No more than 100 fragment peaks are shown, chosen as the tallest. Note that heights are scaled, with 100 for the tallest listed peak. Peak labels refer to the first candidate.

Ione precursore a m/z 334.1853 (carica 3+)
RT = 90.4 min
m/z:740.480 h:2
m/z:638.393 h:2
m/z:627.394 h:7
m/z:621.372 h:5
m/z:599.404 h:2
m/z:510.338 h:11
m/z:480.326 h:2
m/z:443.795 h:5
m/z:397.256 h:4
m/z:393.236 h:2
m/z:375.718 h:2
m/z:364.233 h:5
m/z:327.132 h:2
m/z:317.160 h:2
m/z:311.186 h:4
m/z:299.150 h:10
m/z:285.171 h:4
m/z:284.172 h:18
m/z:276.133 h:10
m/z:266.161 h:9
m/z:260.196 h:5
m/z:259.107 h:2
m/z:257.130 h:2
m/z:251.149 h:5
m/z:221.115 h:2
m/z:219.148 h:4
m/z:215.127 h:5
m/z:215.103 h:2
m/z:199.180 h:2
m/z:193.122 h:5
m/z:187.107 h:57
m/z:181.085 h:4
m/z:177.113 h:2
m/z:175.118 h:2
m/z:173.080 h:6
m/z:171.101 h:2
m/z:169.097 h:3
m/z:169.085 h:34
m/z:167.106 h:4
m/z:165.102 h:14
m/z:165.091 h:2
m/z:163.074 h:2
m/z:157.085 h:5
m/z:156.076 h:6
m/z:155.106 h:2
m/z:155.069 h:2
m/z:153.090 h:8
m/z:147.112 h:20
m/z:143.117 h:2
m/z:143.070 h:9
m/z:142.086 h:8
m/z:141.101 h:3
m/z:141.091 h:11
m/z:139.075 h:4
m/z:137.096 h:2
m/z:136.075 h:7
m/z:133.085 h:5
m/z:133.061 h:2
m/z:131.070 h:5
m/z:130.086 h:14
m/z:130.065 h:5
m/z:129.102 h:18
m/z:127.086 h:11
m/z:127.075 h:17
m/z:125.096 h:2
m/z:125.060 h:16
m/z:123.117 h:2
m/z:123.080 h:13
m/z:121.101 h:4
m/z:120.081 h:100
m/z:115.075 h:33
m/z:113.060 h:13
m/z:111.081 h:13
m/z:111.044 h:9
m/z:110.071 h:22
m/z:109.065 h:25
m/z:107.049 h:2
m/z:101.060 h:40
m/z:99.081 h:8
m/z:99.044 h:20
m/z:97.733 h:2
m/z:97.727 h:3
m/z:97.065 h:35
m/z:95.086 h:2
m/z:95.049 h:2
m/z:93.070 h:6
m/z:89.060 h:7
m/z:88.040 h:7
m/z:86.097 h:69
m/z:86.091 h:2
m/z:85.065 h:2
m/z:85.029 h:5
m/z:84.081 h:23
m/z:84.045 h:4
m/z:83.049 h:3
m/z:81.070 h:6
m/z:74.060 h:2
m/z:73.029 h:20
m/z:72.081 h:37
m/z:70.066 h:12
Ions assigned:
147.112 → y1
74.060 → y1^2
284.172 → y2
397.256 → y3
510.338 → y4
638.393 → y5
129.102 → y1-18
130.086 → y1-17
266.161 → y2-18
621.372 → y5-17
311.186 → y5-17^2
84.045 → immonium Q-17
84.081 → immonium K-17
86.097 → immonium L/I
110.071 → immonium H
Suggested sequence: SSTSQLIHK [99%]
Modifications: none | Elemental formula: C42H73N13O15 | Share of listed intensity explained: 22% | Cleavages seen: 5 of 8

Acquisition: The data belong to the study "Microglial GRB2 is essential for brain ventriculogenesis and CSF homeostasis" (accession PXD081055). Material from Mus musculus was analysed. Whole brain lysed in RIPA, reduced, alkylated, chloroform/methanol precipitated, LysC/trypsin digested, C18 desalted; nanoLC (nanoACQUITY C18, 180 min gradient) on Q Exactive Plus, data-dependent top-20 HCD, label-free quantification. Experimental condition: material: whole brain; genotype: wild type (Grb2 fl/fl control). Proteolysis was carried out with trypsin. Mass spectrometer Q Exactive Plus, fragmentation HCD.